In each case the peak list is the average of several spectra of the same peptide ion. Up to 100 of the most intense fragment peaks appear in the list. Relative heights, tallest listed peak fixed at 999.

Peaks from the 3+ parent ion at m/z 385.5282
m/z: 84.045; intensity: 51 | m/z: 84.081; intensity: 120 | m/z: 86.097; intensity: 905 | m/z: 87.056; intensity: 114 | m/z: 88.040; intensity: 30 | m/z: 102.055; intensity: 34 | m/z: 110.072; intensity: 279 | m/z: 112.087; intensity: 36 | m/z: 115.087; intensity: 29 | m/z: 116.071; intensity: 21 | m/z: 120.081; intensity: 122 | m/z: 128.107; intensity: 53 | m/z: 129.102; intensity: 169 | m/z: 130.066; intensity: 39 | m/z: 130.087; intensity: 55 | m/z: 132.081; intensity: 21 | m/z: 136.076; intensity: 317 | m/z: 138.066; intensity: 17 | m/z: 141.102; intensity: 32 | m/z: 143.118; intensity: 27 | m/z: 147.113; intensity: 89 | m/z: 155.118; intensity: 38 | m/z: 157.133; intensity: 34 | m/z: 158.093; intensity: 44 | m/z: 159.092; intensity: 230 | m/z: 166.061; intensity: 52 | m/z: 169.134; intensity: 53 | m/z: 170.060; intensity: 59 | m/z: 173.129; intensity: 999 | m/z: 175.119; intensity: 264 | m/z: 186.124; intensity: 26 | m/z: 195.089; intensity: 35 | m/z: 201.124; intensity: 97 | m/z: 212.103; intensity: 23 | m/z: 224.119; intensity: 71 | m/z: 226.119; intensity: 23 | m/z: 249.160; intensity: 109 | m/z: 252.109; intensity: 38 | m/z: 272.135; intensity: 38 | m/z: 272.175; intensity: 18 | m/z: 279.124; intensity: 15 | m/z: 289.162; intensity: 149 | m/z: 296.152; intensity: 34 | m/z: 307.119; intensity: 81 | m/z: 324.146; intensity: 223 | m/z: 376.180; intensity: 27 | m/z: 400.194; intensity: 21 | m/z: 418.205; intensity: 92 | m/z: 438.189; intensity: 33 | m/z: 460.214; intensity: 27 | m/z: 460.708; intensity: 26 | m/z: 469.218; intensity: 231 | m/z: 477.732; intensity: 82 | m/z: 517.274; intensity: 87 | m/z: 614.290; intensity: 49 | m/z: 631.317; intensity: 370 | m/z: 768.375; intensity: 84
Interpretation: SLWHNVENR 99%
Modifications: none | Intensity explained: 73% | Backbone bonds with an ion: 7 of 8 | Protein match: Glucans biosynthesis protein D (mdoD, P40120) | Location: 91-99 | Order not shown by the fragments: S1-L2
Labelled peaks:
mz,ion
175.119,y1+
289.162,y2+
418.205,y3+
517.274,y4+
631.317,y5+
768.375,y6+
477.732,y7++
201.124,b2+
158.093,y1-NH3+
272.135,y2-NH3+
400.194,y3-H2O+
614.290,y5-NH3+
376.180,y6-NH3++
469.218,y7-NH3++
173.129,a2+
224.119,int HN-CO
252.109,int HN
296.152,int WH-CO
324.146,int WH
438.189,int WHN
84.045,imm E-H2O
86.097,imm L/I
87.056,imm N
102.055,imm E
110.072,imm H
112.087,imm R-NH3
159.092,imm W

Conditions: The sample was sourced from Escherichia coli. Precursors were fragmented using HCD.